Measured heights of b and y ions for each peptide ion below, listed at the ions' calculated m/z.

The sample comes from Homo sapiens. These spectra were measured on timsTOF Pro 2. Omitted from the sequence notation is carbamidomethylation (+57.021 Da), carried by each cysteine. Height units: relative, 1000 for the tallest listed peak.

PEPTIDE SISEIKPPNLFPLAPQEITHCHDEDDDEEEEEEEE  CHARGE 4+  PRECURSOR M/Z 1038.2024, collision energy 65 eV
1746.713[212] y29++;
1592.638[253] y26++;
1536.096[224] y25++;
1462.562[712] y24++;
1436.815[59] b13;
1414.036[318] y23++;
1357.494[359] y22++;
1321.975[53] y21++;
1226.678[371] b11;
1166.385[165] y9;
1079.609[694] b10;
1051.359[124] y8;
1038.572[53] b19++;
966.525[347] b9;
922.316[323] y7;
852.483[253] b8;
793.273[441] y6;
755.430[165] b7;
718.911[353] b13++;
664.231[141] y5;
662.369[1000] b12++;
658.377[259] b6;
613.843[523] b11++;
540.308[612] b10++;
535.188[147] y4;
530.282[388] b5;
483.766[594] b9++;
426.745[694] b8++;
417.198[629] b4;
406.146[418] y3;
288.155[347] b3;
277.103[541] y2;
201.123[135] b2

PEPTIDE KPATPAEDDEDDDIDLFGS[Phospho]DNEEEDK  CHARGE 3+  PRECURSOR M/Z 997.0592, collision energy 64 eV
1887.813[70] b17;
1820.675[177] y15;
1740.745[94] b16;
1705.648[128] y14;
1627.661[72] b15;
1590.621[38] y13;
1512.634[185] b14;
1477.537[147] y12;
1422.032[111] b25++;
1399.550[258] b13;
1382.511[79] y24++;
1364.519[113] b24++;
1362.510[72] y11;
1299.998[109] b23++;
1284.523[115] b12;
1249.426[234] y10;
1235.476[81] b22++;
1212.424[19] y20++;
1169.496[119] b11;
1102.357[513] y9;
1054.469[202] b10;
1045.336[306] y8;
972.921[200] b18++;
968.354[104] y16++;
944.410[123] b17++;
925.426[258] b9;
910.841[104] y15++;
878.337[245] y7;
870.876[689] b16++;
814.334[617] b15++;
810.399[228] b8;
795.814[94] y13++;
763.310[304] y6;
756.820[253] b14++;
739.272[134] y12++;
700.278[834] b13++;
695.372[340] b7;
681.758[174] y11++;
649.268[253] y5;
642.765[147] b12++;
625.216[311] y10++;
585.251[168] b11++;
566.330[196] b6;
551.682[19] y9++;
527.738[172] b10++;
523.172[145] y8++;
520.225[385] y4;
495.293[134] b5;
463.217[119] b9++;
405.703[143] b8++;
398.240[1000] b4;
391.182[128] y3;
297.192[211] b3;
262.140[274] y2;
226.155[125] b2

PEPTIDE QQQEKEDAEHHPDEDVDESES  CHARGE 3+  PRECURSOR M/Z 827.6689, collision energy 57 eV
1223.529[652] b10;
1123.957[101] b19++;
1121.412[247] y10;
1080.441[551] b18++;
1015.920[944] b17++;
958.406[641] b16++;
908.872[1000] b15++;
780.289[787] y7;
771.363[303] b6;
612.268[708] b10++

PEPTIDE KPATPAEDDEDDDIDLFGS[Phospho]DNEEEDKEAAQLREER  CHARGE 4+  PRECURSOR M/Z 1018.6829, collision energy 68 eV
1887.813[74] b17;
1884.781[38] b33++;
1837.742[99] y31++;
1753.697[55] y29++;
1740.745[135] b16;
1689.176[140] y28++;
1685.668[55] b30++;
1631.663[19] y27++;
1627.661[165] b15;
1512.634[190] b14;
1473.729[23] y12;
1452.114[110] y24++;
1399.550[85] b13;
1394.601[85] y23++;
1364.519[108] b24++;
1344.687[49] y11;
1337.087[97] y22++;
1284.523[131] b12;
1280.545[68] y21++;
1235.476[120] b22++;
1229.660[347] y10;
1223.032[112] y20++;
1169.496[201] b11;
1166.490[622] y19++;
1113.934[85] b20++;
1101.565[298] y9;
1092.956[264] y18++;
1064.445[63] y17++;
1056.420[120] b19++;
1054.469[205] b10;
980.946[224] y16++;
972.921[135] b18++;
972.522[87] y8;
944.410[140] b17++;
925.426[283] b9;
923.432[135] y15++;
901.485[72] y7;
870.876[224] b16++;
866.411[171] y14++;
830.448[91] y6;
814.334[1000] b15++;
810.399[290] b8;
801.890[266] y13++;
756.820[178] b14++;
737.368[207] y12++;
702.389[156] y5;
700.278[954] b13++;
695.372[571] b7;
672.847[152] y11++;
642.765[211] b12++;
615.333[791] y10++;
589.305[87] y4;
585.251[190] b11++;
566.330[298] b6;
551.286[114] y9++;
527.738[330] b10++;
495.293[154] b5;
486.765[154] y8++;
463.217[254] b9++;
451.246[197] y7++;
433.204[309] y3;
415.728[154] y6++;
405.703[186] b8++;
398.240[374] b4;
351.698[150] y5++;
304.162[351] y2;
297.192[233] b3;
248.150[97] b5++;
226.155[133] b2;
175.119[135] y1

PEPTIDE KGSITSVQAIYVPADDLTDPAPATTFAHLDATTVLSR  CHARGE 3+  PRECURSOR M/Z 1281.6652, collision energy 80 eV
1975.002[258] b19;
1868.986[129] y18;
1771.934[344] y17;
1700.897[280] y16;
1645.843[559] b16;
1584.298[215] b31++;
1330.711[365] y12;
1298.648[860] y25++;
1247.699[108] b12;
1183.643[882] y11;
1148.631[376] b11;
1112.606[376] y10;
1099.576[365] y21++;
1072.050[785] b21++;
992.510[430] y19++;
985.568[677] b10;
975.547[269] y9;
934.997[753] y18++;
930.491[850] b18++;
886.471[817] y17++;
872.484[452] b9;
862.463[785] y8;
850.952[376] y16++;
802.426[677] y15++;
801.446[452] b8;
747.436[376] y7;
676.399[699] y6;
673.388[301] b7;
575.351[269] y5;
574.819[1000] b11++;
574.320[462] b6;
556.807[559] y10++;
487.287[807] b5;
474.303[97] y4;
386.240[538] b4;
375.235[462] y3;
337.198[323] b7++;
273.156[441] b3

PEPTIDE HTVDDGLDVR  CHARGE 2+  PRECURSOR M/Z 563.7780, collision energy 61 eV
989.490[285] y9;
888.442[262] y8;
853.369[72] b8;
789.374[119] y7;
738.342[96] b7;
674.347[209] y6;
625.258[36] b6;
568.236[172] b5;
559.320[99] y5;
453.209[108] b4;
274.187[1000] y2;
239.114[132] b2;
175.119[108] y1

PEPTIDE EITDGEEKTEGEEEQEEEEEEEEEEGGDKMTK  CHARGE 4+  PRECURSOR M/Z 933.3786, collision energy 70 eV
1639.664[205] y14;
1636.649[146] y28++;
1576.650[238] b14;
1555.092[132] b27++;
1415.049[258] y24++;
1381.579[238] y12;
1364.525[66] y23++;
1318.564[351] b12;
1300.003[411] y22++;
1252.536[596] y11;
1189.522[132] b11;
1142.450[219] y19++;
1123.494[219] y10;
1077.929[1000] y18++;
1013.899[358] y17++;
1003.458[298] b9;
994.451[292] y9;
949.378[245] y16++;
902.410[252] b8;
884.857[543] y15++;
865.408[318] y8;
820.336[358] y14++;
755.814[629] y13++;
736.366[643] y7;
691.293[159] y12++;
679.344[252] y6;
622.323[278] y5;
595.265[404] b11++;
507.296[225] y4;
379.201[483] y3;
344.182[338] b3;
248.160[755] y2

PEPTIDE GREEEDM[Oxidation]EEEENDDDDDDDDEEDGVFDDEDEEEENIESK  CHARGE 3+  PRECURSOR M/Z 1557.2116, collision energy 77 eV
1998.793[316] y17;
1727.677[153] y14;
1646.072[459] y28++;
1580.608[337] y13;
1531.537[582] y26++;
1493.533[571] b12;
1465.581[459] y12;
1422.445[184] b24++;
1393.934[235] b23++;
1379.490[521] b11;
1350.554[337] y11;
1250.448[551] b10;
1221.512[582] y10;
1186.456[245] y20++;
1121.405[541] b9;
1106.485[235] y9;
999.900[428] y17++;
992.363[500] b8;
977.442[541] y8;
864.342[388] y14++;
863.320[612] b7;
848.400[428] y7;
719.357[582] y6;
716.285[408] b6;
601.258[582] b5;
590.314[704] y5;
476.271[1000] y4;
472.215[398] b4;
363.187[602] y3;
343.172[133] b3;
234.145[673] y2

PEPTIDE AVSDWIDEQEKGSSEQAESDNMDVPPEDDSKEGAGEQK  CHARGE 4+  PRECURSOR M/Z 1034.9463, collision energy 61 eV
1789.787[368] b16;
1789.763[391] y33++;
1486.666[316] y14;
1389.613[173] y13;
1163.517[421] y11;
1074.455[398] y20++;
1030.939[316] y19++;
933.464[985] y9;
916.405[459] b8;
895.397[677] b16++;
846.432[489] y8;
793.371[398] y15++;
743.836[1000] y14++;
718.337[346] y7;
672.335[496] b6;
589.294[579] y6;
559.251[368] b5;
373.172[436] b4;
258.145[384] b3

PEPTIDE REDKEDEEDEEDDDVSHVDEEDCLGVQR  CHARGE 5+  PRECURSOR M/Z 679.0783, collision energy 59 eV
1272.984[367] b21++;
1146.455[181] b9;
1031.428[197] b8;
902.385[213] b7;
875.314[367] b14++;
847.409[223] y7;
773.342[223] b6;
658.315[426] b5;
638.252[106] b10++;
573.731[378] b9++;
572.352[298] y5;
516.217[580] b8++;
459.267[1000] y4;
401.178[458] b3;
303.178[48] y2;
286.151[388] b2

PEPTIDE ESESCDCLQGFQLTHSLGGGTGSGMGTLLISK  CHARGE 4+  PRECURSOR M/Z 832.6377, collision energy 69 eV
1992.843[75] b17;
1792.727[483] b15;
1535.810[192] y17;
1448.778[467] y16;
1335.694[267] y15;
1313.477[375] b11;
1310.665[450] y26++;
1278.672[417] y14;
1233.518[108] b24++;
1164.629[492] y12;
1109.387[242] b9;
1081.567[92] y22++;
1063.582[183] y11;
1008.033[600] y21++;
1006.560[183] y10;
940.383[325] b16++;
919.528[708] y9;
868.245[533] b7;
862.507[383] y8;
731.466[592] y7;
708.214[442] b6;
674.445[367] y6;
668.350[558] y15++;
593.187[308] b5;
573.397[317] y5;
460.313[1000] y4;
433.157[450] b4;
347.229[908] y3;
346.124[442] b3;
234.145[717] y2;
217.082[667] b2

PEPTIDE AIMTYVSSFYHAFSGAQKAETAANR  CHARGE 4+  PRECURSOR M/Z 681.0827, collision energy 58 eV
1558.772[350] y15;
1350.676[480] y13;
1116.576[700] y11;
1059.554[540] y10;
934.956[550] y17++;
732.363[500] y7;
661.326[380] y6;
532.284[450] y5;
431.236[1000] y4;
360.199[670] y3

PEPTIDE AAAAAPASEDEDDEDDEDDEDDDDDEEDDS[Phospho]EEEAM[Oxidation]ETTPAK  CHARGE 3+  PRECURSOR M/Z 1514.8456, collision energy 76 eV
1932.674[64] b19;
1702.620[197] b17;
1573.577[212] b16;
1458.550[94] b15;
1343.523[236] b14;
1099.454[261] b12;
984.427[301] b11;
855.384[163] b10;
740.357[172] b9;
646.341[1000] y6;
611.315[409] b8;
524.283[424] b7;
517.298[256] y5;
453.246[325] b6;
416.250[365] y4;
356.193[276] b5;
315.203[517] y3;
285.156[286] b4;
218.150[310] y2;
214.119[301] b3

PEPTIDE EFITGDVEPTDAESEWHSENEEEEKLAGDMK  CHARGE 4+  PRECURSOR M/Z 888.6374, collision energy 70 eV
1931.844[47] y16;
1745.765[144] y15;
1637.695[130] b29++;
1608.706[321] y14;
1581.670[260] y28++;
1395.588[209] y24++;
1395.562[288] b24++;
1392.631[51] y12;
1331.067[233] y23++;
1331.041[363] b23++;
1282.540[340] y22++;
1278.588[209] y11;
1232.016[191] y21++;
1174.503[284] y20++;
1149.546[307] y10;
1137.477[144] b20++;
1074.463[298] y18++;
1030.947[167] y17++;
1020.503[270] y9;
966.426[246] y16++;
891.460[433] y8;
891.409[274] b8;
873.386[191] y15++;
804.857[326] y14++;
762.418[274] y7;
762.367[400] b7;
761.341[237] y13++;
663.298[270] b6;
634.323[619] y6;
548.271[274] b5;
521.239[554] y5;
491.250[237] b4;
450.202[512] y4;
393.180[628] y3;
390.202[525] b3;
278.153[586] y2;
277.118[1000] b2;
261.123[293] y5++